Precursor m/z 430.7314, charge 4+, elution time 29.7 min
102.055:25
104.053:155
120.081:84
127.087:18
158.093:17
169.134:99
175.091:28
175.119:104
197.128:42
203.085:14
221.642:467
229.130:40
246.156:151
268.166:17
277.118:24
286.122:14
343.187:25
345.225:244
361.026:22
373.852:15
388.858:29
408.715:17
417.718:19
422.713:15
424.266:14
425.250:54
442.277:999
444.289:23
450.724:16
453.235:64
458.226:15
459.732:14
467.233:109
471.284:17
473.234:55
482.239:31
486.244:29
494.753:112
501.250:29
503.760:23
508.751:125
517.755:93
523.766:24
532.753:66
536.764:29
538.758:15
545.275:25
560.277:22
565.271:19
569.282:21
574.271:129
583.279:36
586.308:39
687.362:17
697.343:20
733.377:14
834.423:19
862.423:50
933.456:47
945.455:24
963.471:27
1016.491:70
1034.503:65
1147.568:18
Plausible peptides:
- RWKDFEAMTLPVAR (very high)
Modified residues: none
Chemical formula: C78H122N22O20S
Theoretical neutral mass: 1718.8926 Da
Share of listed intensity explained: 74%
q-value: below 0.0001
Taxon: Akkermansia muciniphila
Residues whose order the peaks leave open: R1-W2
Peaks accounted for: [(175.119, "y1"), (246.156, "y2"), (345.225, "y3"), (442.277, "y4"), (221.642, "y4++"), (343.187, "b2"), (471.284, "b3"), (586.308, "b4"), (733.377, "b5"), (862.423, "b6"), (933.456, "b7"), (467.233, "b7++"), (532.753, "b8++"), (583.279, "b9++"), (158.093, "y1-NH3"), (229.130, "y2-NH3"), (424.266, "y4-H2O"), (425.250, "y4-NH3"), (569.282, "b4-NH3"), (422.713, "b6-H2O++"), (458.226, "b7-H2O++"), (574.271, "b9-H2O++"), (834.423, "a6"), (169.134, "int. PV-CO"), (175.091, "int. AM-CO"), (197.128, "int. PV"), (203.085, "int. AM"), (268.166, "int. PVA"), (277.118, "int. FE"), (102.055, "E immonium"), (104.053, "M immonium"), (120.081, "F immonium")]

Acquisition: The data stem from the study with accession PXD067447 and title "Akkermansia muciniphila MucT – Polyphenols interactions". The biological material was derived from Akkermansia muciniphila ATCC BAA-835. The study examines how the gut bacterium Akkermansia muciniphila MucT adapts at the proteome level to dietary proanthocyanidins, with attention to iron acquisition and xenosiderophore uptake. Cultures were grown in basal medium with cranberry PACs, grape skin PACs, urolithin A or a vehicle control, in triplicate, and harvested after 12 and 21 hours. Recorded for this sample: strain: MucT (ATCC BAA-835); material: cells; medium: basal medium; treatment: vehicle control; time: 12 h. Digestion of the proteins employed trypsin. Fragmentation: HCD; instrument: Orbitrap Exploris 480.